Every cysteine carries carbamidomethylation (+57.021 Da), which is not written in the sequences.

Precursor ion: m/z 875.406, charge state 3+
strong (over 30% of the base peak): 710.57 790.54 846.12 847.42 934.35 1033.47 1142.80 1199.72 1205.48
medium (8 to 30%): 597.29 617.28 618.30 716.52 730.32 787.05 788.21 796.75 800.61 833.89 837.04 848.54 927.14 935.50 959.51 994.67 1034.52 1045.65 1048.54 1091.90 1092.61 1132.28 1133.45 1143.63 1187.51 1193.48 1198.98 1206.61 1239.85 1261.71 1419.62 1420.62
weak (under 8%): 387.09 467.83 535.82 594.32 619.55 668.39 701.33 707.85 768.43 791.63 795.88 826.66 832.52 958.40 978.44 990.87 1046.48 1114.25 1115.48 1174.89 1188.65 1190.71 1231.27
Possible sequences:
- LNITSDKWSCPECVSPLTEMEK, very strong, 99%
Modifications: only the fixed ones | Elemental formula: C111H178N28O39S3 | Calculated monoisotopic mass: 2623.1968 Da | Explained intensity: 73% | Protein's organism: Oryza sativa | Precursor neutral mass: 2623.196 Da | Residues the ladder does not order: L1-N2, P11-E12, P16-L17, T18-M20
Peaks accounted for: 934.35 -> y8; 710.57 -> y12^2; 1142.80 -> y19^2; 847.42 -> y7; 846.12 -> b14^2; 1205.48 -> b10; 790.54 -> y13^2; 1033.47 -> y9; 1198.98 -> y20^2; 1206.61 -> b10+i; 837.04 -> b14-H2O^2; 1193.48 -> y10; 1091.90 -> y18^2; 935.50 -> y8+i; 1048.54 -> y17^2; 796.75 -> b13^2; 848.54 -> y7+i; 1239.85 -> b21^2; 1187.51 -> b10-H2O; 1034.52 -> y9+i; 833.89 -> y14^2; 1133.45 -> y19-H2O^2; 994.67 -> b17^2; 716.52 -> b12^2; 1419.62 -> y12; 927.14 -> y15^2; 597.29 -> y10^2; 1188.65 -> b10-H2O+i; 701.33 -> y12-H2O^2; 990.87 -> y16^2; 467.83 -> y8^2; 958.40 -> b8; 1174.89 -> b20^2

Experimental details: This sample is of Oryza sativa origin. Digest: trypsin. Acquisition was done on LTQ Orbitrap. Expect fragment mass errors of up to 0.5 m/z.